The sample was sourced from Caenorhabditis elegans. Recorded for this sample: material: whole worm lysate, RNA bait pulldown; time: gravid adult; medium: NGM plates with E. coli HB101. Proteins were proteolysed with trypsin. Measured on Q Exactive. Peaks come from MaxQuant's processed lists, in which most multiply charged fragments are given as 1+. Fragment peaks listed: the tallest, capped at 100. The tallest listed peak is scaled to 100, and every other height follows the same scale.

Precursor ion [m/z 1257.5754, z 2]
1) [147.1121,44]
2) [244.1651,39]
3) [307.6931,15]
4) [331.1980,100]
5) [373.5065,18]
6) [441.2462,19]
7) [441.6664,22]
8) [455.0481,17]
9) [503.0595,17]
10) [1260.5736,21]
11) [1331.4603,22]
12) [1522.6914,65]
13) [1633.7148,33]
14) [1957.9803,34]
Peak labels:
147.1121  y1
244.1651  y2
331.1980  y3
1260.5736  y11
1522.6914  y13
1633.7148  y14-NH3
Best hit: DLTTSQAFQDFDTNQDGWISPK (60%)
Measured neutral mass: 2513.136 Da